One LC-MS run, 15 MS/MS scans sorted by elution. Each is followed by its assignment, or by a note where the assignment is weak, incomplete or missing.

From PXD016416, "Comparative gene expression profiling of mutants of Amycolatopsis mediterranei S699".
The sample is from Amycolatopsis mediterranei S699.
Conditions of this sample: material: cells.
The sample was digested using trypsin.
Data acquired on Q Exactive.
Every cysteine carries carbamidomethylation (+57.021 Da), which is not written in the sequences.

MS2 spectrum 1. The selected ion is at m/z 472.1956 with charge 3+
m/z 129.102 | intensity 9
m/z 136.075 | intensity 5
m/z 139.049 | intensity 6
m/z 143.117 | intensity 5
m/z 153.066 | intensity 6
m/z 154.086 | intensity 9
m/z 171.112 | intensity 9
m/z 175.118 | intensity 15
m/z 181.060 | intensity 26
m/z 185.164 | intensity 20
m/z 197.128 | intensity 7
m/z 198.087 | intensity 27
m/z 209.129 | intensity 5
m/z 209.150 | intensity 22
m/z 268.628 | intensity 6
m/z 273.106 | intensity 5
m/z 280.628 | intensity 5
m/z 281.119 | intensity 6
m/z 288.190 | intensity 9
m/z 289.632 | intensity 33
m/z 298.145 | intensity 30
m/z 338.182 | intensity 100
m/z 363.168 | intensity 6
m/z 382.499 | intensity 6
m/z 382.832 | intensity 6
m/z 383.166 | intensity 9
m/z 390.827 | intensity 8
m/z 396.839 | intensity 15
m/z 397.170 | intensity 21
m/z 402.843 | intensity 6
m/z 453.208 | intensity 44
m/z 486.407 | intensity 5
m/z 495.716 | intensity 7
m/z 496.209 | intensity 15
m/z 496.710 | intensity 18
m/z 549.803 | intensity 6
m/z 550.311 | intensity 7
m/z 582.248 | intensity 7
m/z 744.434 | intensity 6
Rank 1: no peptide assigned

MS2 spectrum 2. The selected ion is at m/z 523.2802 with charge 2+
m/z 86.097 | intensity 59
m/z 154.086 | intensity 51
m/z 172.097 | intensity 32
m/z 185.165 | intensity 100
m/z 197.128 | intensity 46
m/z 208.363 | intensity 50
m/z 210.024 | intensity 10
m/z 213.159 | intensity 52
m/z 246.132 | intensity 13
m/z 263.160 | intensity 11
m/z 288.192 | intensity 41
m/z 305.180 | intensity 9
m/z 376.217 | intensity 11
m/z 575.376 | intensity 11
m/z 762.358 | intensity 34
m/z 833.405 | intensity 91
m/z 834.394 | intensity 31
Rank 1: VLAEQEAASK, 90%
Matched intensity: 54%
From protein: Chromosome segregation-related protein (RAM_07990, A0A9R0NT11)
Fragment ions:
305.180	y3 +ASK
376.217	y4 +A
762.358	y7 +EQE
833.405	y8 +A
213.159	b2 +VL
185.165	a2
86.097	imm(L/I)

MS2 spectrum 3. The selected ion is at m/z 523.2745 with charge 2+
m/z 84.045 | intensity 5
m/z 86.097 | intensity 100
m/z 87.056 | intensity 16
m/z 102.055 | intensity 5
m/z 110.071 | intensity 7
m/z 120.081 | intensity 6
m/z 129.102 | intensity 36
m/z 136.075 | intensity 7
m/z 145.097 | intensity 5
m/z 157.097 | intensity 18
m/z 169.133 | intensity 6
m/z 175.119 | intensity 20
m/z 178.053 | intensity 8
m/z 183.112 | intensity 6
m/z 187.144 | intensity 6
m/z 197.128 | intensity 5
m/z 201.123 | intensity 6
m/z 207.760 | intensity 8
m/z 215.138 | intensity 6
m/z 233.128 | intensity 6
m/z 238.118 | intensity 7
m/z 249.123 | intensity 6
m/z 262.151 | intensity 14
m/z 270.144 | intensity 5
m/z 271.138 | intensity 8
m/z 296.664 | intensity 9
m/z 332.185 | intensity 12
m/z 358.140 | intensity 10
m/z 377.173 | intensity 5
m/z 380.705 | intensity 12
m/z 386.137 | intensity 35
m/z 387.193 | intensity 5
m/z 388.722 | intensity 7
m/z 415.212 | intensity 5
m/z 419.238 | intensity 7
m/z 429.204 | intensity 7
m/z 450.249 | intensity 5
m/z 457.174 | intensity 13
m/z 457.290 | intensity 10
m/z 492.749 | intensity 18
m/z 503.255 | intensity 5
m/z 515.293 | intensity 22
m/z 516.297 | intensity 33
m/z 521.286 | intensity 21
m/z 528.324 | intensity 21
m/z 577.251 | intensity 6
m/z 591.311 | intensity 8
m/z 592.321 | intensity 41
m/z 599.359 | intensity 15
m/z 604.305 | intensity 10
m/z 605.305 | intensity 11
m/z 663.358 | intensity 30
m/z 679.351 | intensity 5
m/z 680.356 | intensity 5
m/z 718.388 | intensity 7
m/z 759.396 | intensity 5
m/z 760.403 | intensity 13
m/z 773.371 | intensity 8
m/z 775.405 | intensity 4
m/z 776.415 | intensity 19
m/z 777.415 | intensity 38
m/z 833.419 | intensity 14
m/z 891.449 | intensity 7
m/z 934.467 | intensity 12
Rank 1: GVNPYPGSVR, 45%
Fragment ions:
175.119	y1 +R
515.293	y5
775.405	y7 +PY
157.097	b2 +GV
271.138	b3 +N
129.102	a2
87.056	imm(N)
136.075	imm(Y)

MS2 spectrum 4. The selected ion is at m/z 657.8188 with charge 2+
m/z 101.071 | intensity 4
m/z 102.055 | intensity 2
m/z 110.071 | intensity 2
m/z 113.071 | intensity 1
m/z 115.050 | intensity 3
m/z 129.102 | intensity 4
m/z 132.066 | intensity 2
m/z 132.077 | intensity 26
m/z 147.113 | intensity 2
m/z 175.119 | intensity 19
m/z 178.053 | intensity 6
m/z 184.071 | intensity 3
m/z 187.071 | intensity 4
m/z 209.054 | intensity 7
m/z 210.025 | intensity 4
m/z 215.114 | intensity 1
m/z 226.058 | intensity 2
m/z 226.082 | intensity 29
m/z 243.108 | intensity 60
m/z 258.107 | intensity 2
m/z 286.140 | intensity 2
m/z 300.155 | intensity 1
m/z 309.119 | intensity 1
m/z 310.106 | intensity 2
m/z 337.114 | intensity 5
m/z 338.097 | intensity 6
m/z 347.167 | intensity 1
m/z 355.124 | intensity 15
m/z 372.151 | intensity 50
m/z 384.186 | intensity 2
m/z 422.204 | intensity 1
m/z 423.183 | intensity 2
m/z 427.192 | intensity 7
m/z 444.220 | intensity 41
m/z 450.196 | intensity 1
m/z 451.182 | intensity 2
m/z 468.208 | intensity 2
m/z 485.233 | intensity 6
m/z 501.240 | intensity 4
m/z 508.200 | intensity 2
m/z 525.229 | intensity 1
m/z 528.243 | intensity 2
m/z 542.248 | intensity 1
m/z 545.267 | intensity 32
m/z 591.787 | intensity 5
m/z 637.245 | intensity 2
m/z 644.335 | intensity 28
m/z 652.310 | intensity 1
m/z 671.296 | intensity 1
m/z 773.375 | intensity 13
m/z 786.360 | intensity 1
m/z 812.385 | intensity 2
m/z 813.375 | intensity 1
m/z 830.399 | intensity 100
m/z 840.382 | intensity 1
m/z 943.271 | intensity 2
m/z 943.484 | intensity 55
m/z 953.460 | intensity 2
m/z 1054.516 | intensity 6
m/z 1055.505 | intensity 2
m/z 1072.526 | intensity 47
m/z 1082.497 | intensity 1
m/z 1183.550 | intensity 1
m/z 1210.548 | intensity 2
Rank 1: NQELGEVTPGDR, 99%
Matched intensity: 84%
From protein: carbonic anhydrase (RAM_44645, A0A9R0UDY0)
Fragment ions:
175.119	y1 +R
347.167	y3 +GD
444.220	y4 +P
545.267	y5 +T
644.335	y6 +V
773.375	y7 +E
830.399	y8 +G
943.484	y9 +L
1072.526	y10 +E
243.108	b2 +NQ
372.151	b3 +E
485.233	b4 +L
671.296	b6 +GE
427.192	y4-NH3
528.243	y5-NH3
812.385	y8-H2O
813.375	y8-NH3
1054.516	y10-H2O
1055.505	y10-NH3
1183.550	y11-NH3
591.787	y11-H2O(2+)
226.082	b2-NH3
355.124	b3-NH3
468.208	b4-NH3
525.229	b5-NH3
215.114	a2
187.071	int(GE)
258.107	int(QE)
286.140	int(GEV)
300.155	int(ELG)
101.071	imm(Q)
102.055	imm(E)

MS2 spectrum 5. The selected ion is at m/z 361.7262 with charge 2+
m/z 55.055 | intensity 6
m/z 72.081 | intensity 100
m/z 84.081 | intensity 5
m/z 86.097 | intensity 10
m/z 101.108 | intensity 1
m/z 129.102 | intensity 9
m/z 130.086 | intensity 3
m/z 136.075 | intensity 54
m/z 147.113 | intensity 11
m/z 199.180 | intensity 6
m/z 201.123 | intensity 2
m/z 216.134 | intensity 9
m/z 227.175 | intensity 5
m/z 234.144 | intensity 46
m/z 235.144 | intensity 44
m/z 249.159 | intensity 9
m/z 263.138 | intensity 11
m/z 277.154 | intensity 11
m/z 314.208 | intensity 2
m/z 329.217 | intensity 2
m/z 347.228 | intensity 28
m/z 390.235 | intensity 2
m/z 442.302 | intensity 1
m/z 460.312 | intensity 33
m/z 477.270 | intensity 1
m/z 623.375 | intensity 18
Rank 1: unidentified

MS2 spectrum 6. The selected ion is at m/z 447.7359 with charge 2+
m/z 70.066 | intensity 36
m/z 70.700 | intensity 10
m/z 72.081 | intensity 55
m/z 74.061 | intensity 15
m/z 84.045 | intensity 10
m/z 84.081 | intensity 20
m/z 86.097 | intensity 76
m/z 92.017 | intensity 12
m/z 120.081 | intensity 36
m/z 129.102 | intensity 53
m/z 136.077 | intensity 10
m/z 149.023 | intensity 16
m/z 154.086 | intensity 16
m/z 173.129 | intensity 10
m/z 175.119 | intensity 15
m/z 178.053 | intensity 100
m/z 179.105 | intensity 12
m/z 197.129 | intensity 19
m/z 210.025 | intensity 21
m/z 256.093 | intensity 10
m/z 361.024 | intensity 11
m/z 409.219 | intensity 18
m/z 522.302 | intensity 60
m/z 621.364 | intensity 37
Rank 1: DGTVLAYR, 80%
Fragment ions:
175.119	y1 +R
409.219	y3 +AY
522.302	y4 +L
621.364	y5 +V
256.093	b3-H2O
72.081	imm(V)
74.061	imm(T)
86.097	imm(L/I)
136.077	imm(Y)

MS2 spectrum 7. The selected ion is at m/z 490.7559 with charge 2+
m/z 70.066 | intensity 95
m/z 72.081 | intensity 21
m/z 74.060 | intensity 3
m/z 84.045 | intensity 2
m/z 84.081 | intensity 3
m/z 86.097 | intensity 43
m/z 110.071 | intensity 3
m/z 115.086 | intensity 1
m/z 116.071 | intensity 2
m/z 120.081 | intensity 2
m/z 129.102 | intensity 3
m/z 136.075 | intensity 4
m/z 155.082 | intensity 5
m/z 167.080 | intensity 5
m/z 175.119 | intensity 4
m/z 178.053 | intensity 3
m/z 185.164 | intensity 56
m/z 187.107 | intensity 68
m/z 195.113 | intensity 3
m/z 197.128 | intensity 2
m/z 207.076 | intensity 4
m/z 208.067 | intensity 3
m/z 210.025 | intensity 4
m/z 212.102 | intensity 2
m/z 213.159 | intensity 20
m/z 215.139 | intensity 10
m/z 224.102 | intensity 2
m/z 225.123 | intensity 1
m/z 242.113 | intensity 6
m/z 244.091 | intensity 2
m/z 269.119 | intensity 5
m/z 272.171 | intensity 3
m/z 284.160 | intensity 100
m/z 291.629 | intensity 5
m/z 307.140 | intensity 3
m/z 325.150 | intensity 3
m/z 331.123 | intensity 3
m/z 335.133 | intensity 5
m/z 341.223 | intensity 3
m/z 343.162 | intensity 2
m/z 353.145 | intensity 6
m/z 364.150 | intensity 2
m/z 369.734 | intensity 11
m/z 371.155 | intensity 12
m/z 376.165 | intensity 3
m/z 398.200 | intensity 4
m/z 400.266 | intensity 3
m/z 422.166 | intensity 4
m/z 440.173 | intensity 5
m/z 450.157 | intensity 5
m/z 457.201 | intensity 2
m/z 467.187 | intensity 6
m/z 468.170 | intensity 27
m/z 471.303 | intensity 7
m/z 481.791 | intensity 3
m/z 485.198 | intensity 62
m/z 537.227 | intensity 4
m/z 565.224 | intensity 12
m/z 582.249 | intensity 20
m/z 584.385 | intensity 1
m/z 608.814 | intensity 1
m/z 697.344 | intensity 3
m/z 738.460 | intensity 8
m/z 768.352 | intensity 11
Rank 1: LVPGSENPPA, 90%
Matched intensity: 73%
From protein: peptide-methionine (R)-S-oxide reductase (RAM_13475, A0A9R0NV87)
Fragment ions:
187.107	y2 +PA
284.160	y3 +P
398.200	y4 +N
768.352	y8
213.159	b2 +LV
697.344	b7
185.164	a2
155.082	int(PG)
195.113	int(PP)
197.128	int(VP)
212.102	int(NP)
224.102	int(PGS-H2O)
242.113	int(PGS)
244.091	int(EN)
331.123	int(SEN)
371.155	int(PGSE)
485.198	int(PGSEN)
582.249	int(PGSENP)
70.066	imm(P)
72.081	imm(V)
84.045	imm(E-H2O)
86.097	imm(L/I)
Likely co-fragmented peptide: EIGPIAKPR, 2+, precursor 490.80. Ions: y1 175.119, y2 272.171, y3 400.266, y4 471.303, y5 584.385, y7 738.460

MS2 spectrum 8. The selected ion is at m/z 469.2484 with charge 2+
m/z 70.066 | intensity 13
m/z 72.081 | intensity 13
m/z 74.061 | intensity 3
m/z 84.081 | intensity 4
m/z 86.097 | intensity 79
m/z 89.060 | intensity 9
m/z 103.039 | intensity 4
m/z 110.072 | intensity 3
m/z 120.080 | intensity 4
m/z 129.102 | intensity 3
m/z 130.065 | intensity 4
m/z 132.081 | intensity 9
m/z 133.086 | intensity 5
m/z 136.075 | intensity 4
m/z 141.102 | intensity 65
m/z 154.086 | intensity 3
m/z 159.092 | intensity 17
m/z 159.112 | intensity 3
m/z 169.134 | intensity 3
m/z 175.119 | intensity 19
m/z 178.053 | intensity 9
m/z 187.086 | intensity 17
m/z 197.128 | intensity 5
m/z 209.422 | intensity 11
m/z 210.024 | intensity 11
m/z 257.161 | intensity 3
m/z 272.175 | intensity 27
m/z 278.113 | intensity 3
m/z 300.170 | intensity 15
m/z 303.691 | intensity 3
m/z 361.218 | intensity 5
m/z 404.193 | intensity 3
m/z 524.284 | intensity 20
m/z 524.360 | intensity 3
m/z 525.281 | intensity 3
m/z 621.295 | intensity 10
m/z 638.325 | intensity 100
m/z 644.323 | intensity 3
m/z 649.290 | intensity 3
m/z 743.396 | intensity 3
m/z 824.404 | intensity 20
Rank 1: not identified

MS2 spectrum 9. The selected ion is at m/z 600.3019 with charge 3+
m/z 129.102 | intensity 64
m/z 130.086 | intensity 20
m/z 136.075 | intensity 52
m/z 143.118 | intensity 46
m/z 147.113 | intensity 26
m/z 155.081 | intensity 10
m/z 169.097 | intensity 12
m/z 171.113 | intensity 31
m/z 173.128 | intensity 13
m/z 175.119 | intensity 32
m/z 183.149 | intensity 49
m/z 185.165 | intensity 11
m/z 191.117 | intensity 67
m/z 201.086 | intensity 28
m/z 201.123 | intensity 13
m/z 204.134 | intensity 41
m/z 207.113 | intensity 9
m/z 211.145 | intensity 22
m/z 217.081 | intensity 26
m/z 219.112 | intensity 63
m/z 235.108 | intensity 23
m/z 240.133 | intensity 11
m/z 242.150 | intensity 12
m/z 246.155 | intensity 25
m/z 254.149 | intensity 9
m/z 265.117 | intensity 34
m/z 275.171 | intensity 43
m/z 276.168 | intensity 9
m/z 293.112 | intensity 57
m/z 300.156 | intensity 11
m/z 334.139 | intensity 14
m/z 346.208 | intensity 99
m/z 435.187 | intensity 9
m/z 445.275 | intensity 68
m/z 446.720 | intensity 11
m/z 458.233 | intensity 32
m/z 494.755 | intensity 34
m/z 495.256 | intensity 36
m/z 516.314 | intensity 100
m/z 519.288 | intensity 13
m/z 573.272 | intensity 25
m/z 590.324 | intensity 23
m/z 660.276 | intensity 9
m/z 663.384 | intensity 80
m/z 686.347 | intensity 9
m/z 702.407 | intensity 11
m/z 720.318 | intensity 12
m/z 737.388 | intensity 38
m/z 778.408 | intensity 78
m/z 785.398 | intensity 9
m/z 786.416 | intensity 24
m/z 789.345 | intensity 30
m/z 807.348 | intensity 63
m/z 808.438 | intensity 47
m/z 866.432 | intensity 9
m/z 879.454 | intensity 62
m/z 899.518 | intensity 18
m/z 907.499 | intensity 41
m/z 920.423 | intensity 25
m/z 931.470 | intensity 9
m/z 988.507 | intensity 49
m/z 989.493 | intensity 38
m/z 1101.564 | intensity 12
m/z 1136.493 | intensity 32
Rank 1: FAEKDESLTDFAVAAGK, 99%
Matched intensity: 54%
From protein: Beta-ketoacyl-[acyl-carrier-protein] synthase III (fabH, A0A9R0NU14)
Fragment ions:
147.113	y1 +K
204.134	y2 +G
275.171	y3 +A
346.208	y4 +A
445.275	y5 +V
516.314	y6 +A
663.384	y7 +F
778.408	y8 +D
879.454	y9 +T
219.112	b2 +FA
720.318	b6
807.348	b7 +S
129.102	y1-H2O
130.086	y1-NH3
789.345	b7-H2O
191.117	a2
143.118	int(AV-CO)
171.113	int(AV)
173.128	int(SL-CO)
201.086	int(AE)
201.123	int(SL)
217.081	int(ES)
242.150	int(AVA)
334.139	int(DFA)
435.187	int(TDFA)

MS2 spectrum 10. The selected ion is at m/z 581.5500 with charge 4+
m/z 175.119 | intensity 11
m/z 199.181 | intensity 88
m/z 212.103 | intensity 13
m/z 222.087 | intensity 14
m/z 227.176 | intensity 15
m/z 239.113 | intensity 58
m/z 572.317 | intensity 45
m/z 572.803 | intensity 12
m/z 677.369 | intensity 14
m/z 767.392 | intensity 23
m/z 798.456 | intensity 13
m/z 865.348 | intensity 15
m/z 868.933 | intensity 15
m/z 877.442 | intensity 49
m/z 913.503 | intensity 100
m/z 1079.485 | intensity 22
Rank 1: no confident match

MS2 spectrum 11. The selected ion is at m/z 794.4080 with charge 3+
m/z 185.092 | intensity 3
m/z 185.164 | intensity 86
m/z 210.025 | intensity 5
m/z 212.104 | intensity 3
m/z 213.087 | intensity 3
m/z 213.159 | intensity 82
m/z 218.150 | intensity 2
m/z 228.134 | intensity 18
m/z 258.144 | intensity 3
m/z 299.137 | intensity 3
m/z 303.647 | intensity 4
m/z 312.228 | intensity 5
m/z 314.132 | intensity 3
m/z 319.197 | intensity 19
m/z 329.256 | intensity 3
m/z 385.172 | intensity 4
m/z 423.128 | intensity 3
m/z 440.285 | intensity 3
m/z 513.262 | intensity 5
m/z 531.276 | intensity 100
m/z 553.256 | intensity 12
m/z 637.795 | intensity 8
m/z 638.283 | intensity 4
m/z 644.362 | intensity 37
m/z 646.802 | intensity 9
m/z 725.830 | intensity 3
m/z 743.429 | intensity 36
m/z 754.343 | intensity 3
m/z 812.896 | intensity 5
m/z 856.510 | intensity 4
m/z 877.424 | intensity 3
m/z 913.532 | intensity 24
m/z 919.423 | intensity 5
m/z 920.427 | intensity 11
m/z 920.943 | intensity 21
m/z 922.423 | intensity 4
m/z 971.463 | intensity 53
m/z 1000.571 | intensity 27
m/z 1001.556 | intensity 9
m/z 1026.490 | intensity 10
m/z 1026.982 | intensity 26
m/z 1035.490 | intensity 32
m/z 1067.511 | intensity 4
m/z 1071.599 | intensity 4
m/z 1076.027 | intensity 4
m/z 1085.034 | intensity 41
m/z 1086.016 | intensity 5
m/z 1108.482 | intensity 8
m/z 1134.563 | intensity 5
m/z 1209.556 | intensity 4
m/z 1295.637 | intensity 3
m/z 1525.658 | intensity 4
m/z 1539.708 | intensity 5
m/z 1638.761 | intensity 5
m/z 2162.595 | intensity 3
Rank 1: none found

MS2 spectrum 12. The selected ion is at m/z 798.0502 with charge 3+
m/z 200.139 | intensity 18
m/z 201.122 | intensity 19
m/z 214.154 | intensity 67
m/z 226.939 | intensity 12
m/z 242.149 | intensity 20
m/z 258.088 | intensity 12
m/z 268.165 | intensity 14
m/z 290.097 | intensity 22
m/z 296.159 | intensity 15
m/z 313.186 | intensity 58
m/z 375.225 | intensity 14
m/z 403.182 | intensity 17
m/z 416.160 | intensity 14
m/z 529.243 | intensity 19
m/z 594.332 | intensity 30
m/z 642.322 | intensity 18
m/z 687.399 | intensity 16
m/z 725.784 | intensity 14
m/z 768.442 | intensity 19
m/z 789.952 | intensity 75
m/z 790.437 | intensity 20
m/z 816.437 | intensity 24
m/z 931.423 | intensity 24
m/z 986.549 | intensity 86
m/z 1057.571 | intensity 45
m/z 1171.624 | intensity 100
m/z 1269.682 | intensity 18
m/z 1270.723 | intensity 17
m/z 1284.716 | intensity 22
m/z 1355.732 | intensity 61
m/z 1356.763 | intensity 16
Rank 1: none found
A peptide near this m/z would explain some peaks: QIAINAGLEGGVVVEK, 2+, precursor 798.95. Ions: b2 242.149, b3 313.186, y3 375.225, y7 687.399, y10 986.549, y12 1171.624, y13 1284.716

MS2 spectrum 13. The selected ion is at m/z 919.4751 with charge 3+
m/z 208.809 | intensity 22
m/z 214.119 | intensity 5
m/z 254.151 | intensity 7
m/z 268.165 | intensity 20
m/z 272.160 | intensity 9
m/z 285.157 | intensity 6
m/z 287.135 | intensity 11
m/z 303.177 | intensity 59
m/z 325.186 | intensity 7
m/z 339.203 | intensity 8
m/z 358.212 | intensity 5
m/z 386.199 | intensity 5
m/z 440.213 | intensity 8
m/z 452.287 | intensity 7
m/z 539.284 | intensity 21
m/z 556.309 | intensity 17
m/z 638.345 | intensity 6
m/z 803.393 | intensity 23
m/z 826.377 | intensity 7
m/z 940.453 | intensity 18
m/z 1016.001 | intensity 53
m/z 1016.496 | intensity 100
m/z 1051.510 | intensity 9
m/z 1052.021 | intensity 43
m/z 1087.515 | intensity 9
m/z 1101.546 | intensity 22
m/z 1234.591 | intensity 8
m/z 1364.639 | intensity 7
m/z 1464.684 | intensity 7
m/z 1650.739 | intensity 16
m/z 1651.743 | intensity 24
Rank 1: GITANVVAPGLIGETEFFHGQLSDQR, 90%
Matched intensity: 80%
From protein: 3-oxoacyl-[acyl-carrier-protein] reductase (RAM_42255, A0A9R0UDL4)
Fragment ions:
303.177	y2 +QR
803.393	y7
940.453	y8 +H
1087.515	y9 +F
1234.591	y10 +F
1464.684	y12 +TE
1650.739	y14 +GE
1016.001	y18(2+)
1051.510	y19(2+) +A
272.160	b3 +GIT
556.309	b6 +ANV
254.151	b3-H2O
325.186	b4-H2O
440.213	b5-NH3
539.284	b6-NH3
638.345	b7-NH3
214.119	int(NV)
268.165	int(VAP)
285.157	int(ANV)
287.135	int(TAN)
339.203	int(APGL)
386.199	int(TANV)
1016.496	y18(2+) isotope
1651.743	y14 isotope

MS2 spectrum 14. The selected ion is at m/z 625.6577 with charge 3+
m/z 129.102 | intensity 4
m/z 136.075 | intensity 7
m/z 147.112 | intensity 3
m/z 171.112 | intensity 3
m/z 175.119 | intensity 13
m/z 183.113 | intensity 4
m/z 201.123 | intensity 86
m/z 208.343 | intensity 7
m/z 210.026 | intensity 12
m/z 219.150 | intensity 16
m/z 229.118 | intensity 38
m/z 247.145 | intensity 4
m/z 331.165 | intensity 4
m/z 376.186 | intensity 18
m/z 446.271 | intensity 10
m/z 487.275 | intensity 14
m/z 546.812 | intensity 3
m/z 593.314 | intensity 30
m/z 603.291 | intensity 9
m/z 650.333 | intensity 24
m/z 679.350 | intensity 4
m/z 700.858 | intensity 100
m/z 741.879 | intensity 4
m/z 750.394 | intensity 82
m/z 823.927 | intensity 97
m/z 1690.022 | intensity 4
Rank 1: unknown

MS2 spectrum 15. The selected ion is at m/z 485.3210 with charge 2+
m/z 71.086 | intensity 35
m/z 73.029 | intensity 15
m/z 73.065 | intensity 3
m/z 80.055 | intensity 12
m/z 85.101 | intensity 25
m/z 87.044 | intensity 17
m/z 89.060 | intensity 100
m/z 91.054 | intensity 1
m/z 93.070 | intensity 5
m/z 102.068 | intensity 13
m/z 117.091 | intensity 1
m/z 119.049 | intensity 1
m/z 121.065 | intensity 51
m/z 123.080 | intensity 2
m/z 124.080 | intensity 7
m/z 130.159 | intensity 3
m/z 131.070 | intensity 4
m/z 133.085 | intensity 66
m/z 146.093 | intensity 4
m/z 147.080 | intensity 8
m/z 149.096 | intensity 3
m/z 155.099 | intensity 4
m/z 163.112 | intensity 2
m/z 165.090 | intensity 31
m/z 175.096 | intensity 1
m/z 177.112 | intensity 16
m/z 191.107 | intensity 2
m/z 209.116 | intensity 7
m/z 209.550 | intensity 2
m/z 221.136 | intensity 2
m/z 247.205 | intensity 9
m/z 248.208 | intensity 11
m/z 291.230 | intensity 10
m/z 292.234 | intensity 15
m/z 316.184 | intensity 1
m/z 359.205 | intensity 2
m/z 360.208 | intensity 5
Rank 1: unknown